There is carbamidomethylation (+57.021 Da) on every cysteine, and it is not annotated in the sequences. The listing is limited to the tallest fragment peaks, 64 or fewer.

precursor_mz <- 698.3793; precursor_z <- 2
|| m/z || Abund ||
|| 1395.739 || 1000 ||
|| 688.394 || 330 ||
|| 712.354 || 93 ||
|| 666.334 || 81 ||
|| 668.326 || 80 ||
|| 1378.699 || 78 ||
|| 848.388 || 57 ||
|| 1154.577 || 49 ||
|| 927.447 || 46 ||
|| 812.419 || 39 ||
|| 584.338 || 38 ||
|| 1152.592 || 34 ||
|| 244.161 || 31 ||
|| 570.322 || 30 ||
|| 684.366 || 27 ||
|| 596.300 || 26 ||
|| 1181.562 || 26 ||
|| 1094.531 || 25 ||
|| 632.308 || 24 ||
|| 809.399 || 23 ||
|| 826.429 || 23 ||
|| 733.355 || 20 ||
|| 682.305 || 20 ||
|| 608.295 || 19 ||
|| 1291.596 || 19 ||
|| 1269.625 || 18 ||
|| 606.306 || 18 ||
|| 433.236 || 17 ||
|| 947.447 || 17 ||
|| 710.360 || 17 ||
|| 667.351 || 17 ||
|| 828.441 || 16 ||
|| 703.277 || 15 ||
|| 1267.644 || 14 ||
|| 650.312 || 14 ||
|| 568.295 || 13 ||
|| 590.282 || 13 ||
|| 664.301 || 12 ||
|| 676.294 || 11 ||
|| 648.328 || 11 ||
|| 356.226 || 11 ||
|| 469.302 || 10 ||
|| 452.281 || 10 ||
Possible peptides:
  KLNIDQNPGTAPK 0.99
Modified residues: none | Elemental formula: C60H102N18O20 | Error: -5.5 ppm | Matched intensity: 17% | Backbone bonds with an ion: 8 of 12 | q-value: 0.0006 | Measured neutral mass: 1394.744 Da | Peptide ends: one end was not made by the enzyme
Marked peaks: 244.16 y2, 356.23 b3, 452.28 b4-NH3, 469.30 b4, 568.30 b11-NH3²⁺, 570.32 y6, 584.34 b5, 667.35 y7-NH3, 684.37 y7, 809.40 b7-NH3, 812.42 y8, 826.43 b7, 927.45 y9, 1152.59 b11, 1154.58 y11, 1267.64 y12

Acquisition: Proteolytic enzyme: trypsin. Instrument of acquisition: timsTOF Pro.